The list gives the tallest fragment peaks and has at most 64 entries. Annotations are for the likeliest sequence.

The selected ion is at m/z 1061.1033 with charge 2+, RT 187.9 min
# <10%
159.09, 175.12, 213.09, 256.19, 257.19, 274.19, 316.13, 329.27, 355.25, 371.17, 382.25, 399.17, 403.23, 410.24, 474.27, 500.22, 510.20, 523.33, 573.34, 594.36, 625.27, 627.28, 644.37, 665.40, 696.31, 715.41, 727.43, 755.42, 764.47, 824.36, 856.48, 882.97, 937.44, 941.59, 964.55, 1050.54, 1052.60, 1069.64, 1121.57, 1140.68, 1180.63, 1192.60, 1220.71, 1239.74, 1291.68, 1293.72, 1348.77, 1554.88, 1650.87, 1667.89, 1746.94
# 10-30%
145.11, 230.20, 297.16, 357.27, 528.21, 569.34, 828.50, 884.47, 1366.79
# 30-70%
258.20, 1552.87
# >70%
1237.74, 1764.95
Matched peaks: {"175.12": "y1 +R", "274.19": "y2 +V", "403.23": "y3 +E", "474.27": "y4 +A", "573.34": "y5 +V", "644.37": "y6 +A", "715.41": "y7 +A", "828.50": "y8 +L", "941.59": "y9 +I", "1069.64": "y10 +Q", "1140.68": "y11 +A", "1237.74": "y12 +P", "1366.79": "y13 +E", "1552.87": "y14 +W", "1667.89": "y15 +D", "1764.95": "y16 +P", "882.97": "y16²⁺", "258.20": "b1 +[iTRAQ4plex]-L", "357.27": "b2 +V", "569.34": "b4 +PD", "755.42": "b5 +W", "884.47": "b6 +E", "1180.63": "b9 +PAQ", "1293.72": "b10 +I", "1220.71": "y12-NH3", "1348.77": "y13-H2O", "1650.87": "y15-NH3", "1746.94": "y16-H2O", "230.20": "a1", "329.27": "a2", "727.43": "a5", "1052.60": "parent-NH3²⁺", "213.09": "int(PD)", "297.16": "int(PAQ)", "316.13": "int(WE)", "399.17": "int(PDW)", "410.24": "int(PAQI)", "523.33": "int(PAQIL)", "528.21": "int(PDWE)", "594.36": "int(PAQILA)", "696.31": "int(PDWEPA)", "159.09": "imm. W", "145.11": "whole tag"}
Top hit: [iTRAQ4plex]-LVPDWEPAQILAAVAEVR (99%)
Modifications: an iTRAQ 4-plex tag on the N-terminus | Formula: C95[13C]3H157N24[15N]O27 | Precursor mass error: +8.0 ppm | Cleavages seen: 17 of 17 | Neutral mass: 2120.192 Da | Order taken from the database: none

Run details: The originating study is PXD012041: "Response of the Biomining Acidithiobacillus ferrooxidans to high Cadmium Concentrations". This sample is of Acidithiobacillus ferrooxidans ATCC 53993 origin. Conditions of this sample: strain: ATCC 53993; material: cells; itraq mix: control (114), adapted to 100 mM CdSO4 (115), 60 min shock in 75 mM CdSO4 (116). Proteins were subjected to digestion with trypsin. Run on TripleTOF 5600.